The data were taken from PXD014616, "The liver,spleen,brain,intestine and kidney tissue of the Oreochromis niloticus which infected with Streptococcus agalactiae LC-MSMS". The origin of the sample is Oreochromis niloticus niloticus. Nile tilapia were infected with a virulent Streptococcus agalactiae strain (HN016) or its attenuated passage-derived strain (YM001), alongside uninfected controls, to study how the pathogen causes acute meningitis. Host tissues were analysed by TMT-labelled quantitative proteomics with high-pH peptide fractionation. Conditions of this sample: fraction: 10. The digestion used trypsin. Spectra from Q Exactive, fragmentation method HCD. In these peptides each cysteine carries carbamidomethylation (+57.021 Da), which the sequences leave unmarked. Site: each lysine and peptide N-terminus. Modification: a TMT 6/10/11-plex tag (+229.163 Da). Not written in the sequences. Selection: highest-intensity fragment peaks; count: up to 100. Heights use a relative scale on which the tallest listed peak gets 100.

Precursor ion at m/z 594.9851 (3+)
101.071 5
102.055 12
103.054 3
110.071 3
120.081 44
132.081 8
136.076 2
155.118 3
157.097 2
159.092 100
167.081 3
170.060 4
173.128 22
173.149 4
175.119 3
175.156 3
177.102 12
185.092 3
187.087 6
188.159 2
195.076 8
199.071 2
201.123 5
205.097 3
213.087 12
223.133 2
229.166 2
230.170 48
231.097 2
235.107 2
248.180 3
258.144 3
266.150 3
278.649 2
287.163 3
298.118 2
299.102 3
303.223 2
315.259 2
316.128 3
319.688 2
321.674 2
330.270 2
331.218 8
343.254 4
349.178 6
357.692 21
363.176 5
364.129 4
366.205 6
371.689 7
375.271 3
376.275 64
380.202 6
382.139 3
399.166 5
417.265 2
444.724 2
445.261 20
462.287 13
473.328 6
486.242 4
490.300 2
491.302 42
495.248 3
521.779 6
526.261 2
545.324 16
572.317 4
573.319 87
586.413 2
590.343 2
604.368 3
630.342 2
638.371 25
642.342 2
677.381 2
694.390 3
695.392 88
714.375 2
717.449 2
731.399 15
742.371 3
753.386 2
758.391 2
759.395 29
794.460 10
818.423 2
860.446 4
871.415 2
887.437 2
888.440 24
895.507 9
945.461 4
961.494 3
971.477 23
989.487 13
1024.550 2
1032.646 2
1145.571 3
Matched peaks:
ion	m/z
imm(Q)	101.07
imm(E)	102.06
imm(F)	120.08
int VG	157.10
imm(W)	159.09
int TV-CO	173.13
int GF-CO	177.10
int TV	201.12
int GF	205.10
int ET-H2O	213.09
cleaved tag	230.17
int ET	231.10
int TVG	258.14
int WE-H2O	298.12
a(1)	303.22
int WE	316.13
y(3) 2+	319.69
b(1)	331.22
y(1)	376.28
a(2)	417.27
b(2)	445.26
y(2)	491.30
a(3)	545.32
b(3)	573.32
y(3)	638.37
y(4)-H2O	677.38
y(4)	695.39
a(4)	731.40
b(4)-NH3	742.37
b(4)	759.40
y(5)	794.46
a(5)	860.45
b(5)-NH3	871.42
b(5)	888.44
y(6)	895.51
a(6)	961.49
b(6)-H2O	971.48
b(6)	989.49
y(7)	1024.55
b(8)	1145.57
Interpretation: TNQWETVGFDK [confident]
Modifications: only the fixed ones
Elemental formula: C75[13C]8H125N17[15N]2O24
Error: -1.1 ppm
Explained intensity: 77%
Cleavages seen: 10 of 10
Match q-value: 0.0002
Measured neutral mass: 1781.933 Da
Order not shown by the fragments: none